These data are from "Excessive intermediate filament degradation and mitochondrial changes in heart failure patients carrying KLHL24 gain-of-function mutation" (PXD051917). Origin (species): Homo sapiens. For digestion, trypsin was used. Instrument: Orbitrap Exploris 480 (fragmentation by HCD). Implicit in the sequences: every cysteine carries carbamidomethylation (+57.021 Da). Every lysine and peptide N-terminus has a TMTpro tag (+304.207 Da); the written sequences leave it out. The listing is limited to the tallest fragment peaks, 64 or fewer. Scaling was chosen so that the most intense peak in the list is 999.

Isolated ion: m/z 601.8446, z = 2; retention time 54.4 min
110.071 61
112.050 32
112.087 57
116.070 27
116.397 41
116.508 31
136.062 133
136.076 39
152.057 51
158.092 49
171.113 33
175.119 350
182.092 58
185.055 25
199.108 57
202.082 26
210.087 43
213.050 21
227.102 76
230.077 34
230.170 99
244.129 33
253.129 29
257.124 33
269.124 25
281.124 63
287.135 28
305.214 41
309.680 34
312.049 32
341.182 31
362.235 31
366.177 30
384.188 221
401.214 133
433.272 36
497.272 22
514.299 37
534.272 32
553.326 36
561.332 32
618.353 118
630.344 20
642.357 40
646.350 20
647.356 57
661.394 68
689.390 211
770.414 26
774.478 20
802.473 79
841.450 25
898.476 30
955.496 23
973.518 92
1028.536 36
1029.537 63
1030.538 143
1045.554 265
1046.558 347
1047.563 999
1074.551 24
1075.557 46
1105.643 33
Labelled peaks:
y1	175.119
y3	401.214
y4	514.299
y6	642.357
y7	770.414
y8	841.450
b1	362.235
b2	433.272
b3	561.332
b4	618.353
b5	689.390
b6	802.473
y1-NH3	158.092
y2-NH3	287.135
y3-NH3	384.188
y4-NH3	497.272
a5	661.394
a6	774.478
internal-AQG	257.124
R-NH3 immonium	112.087
whole tag	305.214
Interpretation: GAQGALPER
How sure: 99%
PTMs: only the fixed ones | Matched intensity: 33% | Bonds covered: 7 of 8 | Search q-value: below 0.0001 | Source protein: Death-inducer obliterator 1 (DIDO1, Q9BTC0) | Location: 1585-1593 | Taxon: Homo sapiens